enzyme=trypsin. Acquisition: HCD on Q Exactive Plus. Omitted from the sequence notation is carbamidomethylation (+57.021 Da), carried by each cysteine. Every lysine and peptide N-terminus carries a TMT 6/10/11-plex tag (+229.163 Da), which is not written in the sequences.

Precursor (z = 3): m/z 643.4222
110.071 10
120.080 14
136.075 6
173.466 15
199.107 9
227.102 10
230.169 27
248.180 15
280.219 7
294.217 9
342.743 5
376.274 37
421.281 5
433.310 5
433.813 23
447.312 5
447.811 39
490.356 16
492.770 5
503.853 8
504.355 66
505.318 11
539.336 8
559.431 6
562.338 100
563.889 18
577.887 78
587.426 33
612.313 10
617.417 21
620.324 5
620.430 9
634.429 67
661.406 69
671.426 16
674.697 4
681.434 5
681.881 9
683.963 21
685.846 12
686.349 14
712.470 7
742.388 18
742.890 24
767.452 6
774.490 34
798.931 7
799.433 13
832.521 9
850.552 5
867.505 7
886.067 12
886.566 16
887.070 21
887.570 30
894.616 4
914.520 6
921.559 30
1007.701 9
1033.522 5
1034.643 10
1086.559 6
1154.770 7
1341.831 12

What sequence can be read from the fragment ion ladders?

Precursor (3+) at m/z 643.4222: neutral mass 1927.245 Da.

The y series is read from the C-terminus and starts from water plus a proton (19.018):
y1 376.274: +357.256 = K(+229.16)
y2 505.318: +129.044 = E
y3 562.338: +57.020 = G
y4 661.406: +99.068 = V
y5 774.490: +113.084 = L/I
y6 921.559: +147.069 = F
y7 1034.643: +113.084 = L/I
y? 1341.831: +307.188 = residues left unassigned
Going from the last y ion to the whole peptide (MH+): 586.42 = K(+229.16) with the terminal +229.16

b series, reading in from the N-terminus, initial value a proton (1.007):
b1 587.426: +586.419 = K(+229.16) with the terminal +229.16
b? 894.616: +307.190 = residues left unassigned
b? 1007.701: +113.085 = L/I
b? 1154.770: +147.069 = F

These singly charged ions give only part of the sequence: K{307.190}LFLVGEK. Read L as L or I.

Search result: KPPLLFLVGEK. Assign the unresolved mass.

The gap of 307.190 is PPL, calculated 307.190.
Total: 1927.248 Da calculated, 1927.245 Da from the precursor.

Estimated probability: 0.99
Fragment assignments:
- y_1, 376.27
- y_2, 505.32
- y_3, 562.34
- y_4, 661.41
- y_5, 774.49
- y_6, 921.56
- y_7, 1034.64
- y_10, 1341.83
- y_10^2+, 671.43
- b_1, 587.43
- b_1^2+, 294.22
- b_2^2+, 342.74
- b_4, 894.62
- b_4^2+, 447.81
- b_5, 1007.70
- b_5^2+, 504.36
- b_6, 1154.77
- b_6^2+, 577.89
- b_7^2+, 634.43
- b_8^2+, 683.96
- b_9^2+, 712.47
- a_1, 559.43
- PPLL internal, 421.28
- PPLLFL internal, 681.43
- imm. F, 120.08
- intact tag, 230.17